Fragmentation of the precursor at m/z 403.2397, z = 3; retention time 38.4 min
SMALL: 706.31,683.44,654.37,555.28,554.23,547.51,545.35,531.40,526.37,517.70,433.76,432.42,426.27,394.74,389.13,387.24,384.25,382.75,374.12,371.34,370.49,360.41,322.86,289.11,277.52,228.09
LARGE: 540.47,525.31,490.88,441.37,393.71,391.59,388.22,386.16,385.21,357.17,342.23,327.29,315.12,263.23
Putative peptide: GAVVVQEPIPAK
Match probability: 99%
Mods: none
Molecular formula: C55H94N14O16
Monoisotopic mass: 1206.6972 Da
Precursor mass error: +0.0 ppm
Matched intensity: 52%
Bonds covered: 7 of 11
Observed mass: 1206.697 Da
Residues whose order the peaks leave open: G1-A2, P8-I9, P10-K12
Peaks accounted for: 228.09 -> b3, 263.23 -> y5++, 315.12 -> y3, 327.29 -> b4, 342.23 -> b7++, 391.59 -> y7++, 426.27 -> b5, 441.37 -> y8++, 490.88 -> y9++, 525.31 -> y5, 526.37 -> y5 13C, 531.40 -> b11++ or y10-H2O++, 540.47 -> y10++, 554.23 -> b6, 654.37 -> y6, 683.44 -> b7

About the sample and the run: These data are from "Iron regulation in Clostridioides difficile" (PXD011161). Taxonomy: Clostridioides difficile 050-P50-2011. Conditions of this sample: material: cells (cytoplasmic proteome); genotype: wild type; treatment: low iron; dose: 0.2 µM iron; time: exponential growth phase; medium: Clostridium difficile minimal medium (CDMM). Protease: trypsin. Instrument = LTQ Orbitrap Elite; fragmentation = CID. The fragment scans are low resolution (about ±0.5 m/z).